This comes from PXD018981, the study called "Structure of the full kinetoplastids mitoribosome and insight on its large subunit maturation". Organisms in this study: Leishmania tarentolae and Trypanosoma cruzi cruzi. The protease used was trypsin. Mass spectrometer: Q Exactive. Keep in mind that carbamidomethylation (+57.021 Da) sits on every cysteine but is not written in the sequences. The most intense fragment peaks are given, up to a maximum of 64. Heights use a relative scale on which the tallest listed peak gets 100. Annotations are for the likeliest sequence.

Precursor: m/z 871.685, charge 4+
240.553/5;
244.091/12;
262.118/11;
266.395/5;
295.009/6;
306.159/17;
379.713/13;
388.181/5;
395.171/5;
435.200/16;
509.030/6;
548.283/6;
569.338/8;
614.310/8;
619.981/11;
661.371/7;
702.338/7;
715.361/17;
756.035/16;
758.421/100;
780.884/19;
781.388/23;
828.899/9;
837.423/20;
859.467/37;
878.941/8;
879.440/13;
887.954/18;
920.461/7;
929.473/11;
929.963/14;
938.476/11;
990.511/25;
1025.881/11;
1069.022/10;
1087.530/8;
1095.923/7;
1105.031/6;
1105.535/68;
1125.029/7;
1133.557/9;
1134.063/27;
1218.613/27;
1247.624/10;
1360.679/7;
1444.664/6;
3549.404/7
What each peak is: 306.159 [y2]; 435.200 [y3]; 548.283 [y4]; 661.371 [y5]; 758.421 [y6]; 379.713 [y6++]; 859.467 [y7]; 990.511 [y8]; 1105.535 [y9]; 1218.613 [y10]; 569.338 [b5]; 715.361 [b13++]; 780.884 [b14++]; 837.423 [b15++]; 887.954 [b16++]; 938.476 [b17++]; 1069.022 [b19++]; 1133.557 [b20++]; 756.035 [b20+++]; 1087.530 [y9-H2O]; 1444.664 [y12-NH3]; 828.899 [b15-NH3++]; 878.941 [b16-H2O++]; 879.440 [b16-NH3++]; 929.473 [b17-H2O++]; 929.963 [b17-NH3++]; 1125.029 [b20-NH3++]; 244.091 [internal NE]; 262.118 [internal FN]; 781.388 [b14++ iso1]
Peptide: IADRLKASQNTCAMLTTFNEIDMTPLIEMR, 99%
Explained intensity: 80%
Bond coverage: 16 of 29
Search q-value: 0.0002
Measured neutral mass: 3482.711 Da